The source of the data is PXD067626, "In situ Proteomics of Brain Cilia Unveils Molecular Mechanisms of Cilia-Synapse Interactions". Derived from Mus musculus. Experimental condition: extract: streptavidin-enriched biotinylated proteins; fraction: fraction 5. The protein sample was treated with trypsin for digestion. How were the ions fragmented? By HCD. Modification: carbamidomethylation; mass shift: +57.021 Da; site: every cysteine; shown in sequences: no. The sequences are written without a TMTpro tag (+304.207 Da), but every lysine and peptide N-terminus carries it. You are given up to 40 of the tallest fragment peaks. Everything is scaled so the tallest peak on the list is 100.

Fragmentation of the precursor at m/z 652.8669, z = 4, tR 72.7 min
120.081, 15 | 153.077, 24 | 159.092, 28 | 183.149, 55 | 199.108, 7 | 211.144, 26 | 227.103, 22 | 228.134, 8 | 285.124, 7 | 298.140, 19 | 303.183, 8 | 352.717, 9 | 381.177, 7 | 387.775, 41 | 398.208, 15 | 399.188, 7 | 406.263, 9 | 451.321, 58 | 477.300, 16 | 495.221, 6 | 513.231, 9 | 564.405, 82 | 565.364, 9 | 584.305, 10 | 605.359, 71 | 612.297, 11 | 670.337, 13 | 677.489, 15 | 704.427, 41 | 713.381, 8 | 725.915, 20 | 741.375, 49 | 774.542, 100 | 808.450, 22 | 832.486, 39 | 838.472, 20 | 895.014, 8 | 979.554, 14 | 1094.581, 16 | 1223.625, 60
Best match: TAQVQFDEPEATGGVPILK
Certainty: 0.99
Runners-up: none in contention
Modified residues: only the fixed ones; Elemental formula: C105[13C]14H192N24[15N]4O36; Calculated mass: 2607.4405 Da; Share of listed intensity explained: 73%; Cleavages seen: 12 of 18; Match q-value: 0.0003; Organism: Mus musculus; Measured neutral mass: 2607.438 Da; Termini: one end was not made by the enzyme; Residues whose order the peaks leave open: P9-V15
Matched peaks: 451.321 -> y1, 564.405 -> y2, 677.489 -> y3, 774.542 -> y4, 387.775 -> y4²⁺, 406.263 -> b1, 477.300 -> b2, 605.359 -> b3, 704.427 -> b4, 832.486 -> b5, 979.554 -> b6, 1094.581 -> b7, 1223.625 -> b8, 183.149 -> int. PI-CO, 199.108 -> int. EP-CO, 211.144 -> int. PI, 227.103 -> int. EP, 228.134 -> int. QV, 298.140 -> int. PEA, 399.188 -> int. PEAT, 513.231 -> int. PEATGG, 120.081 -> imm F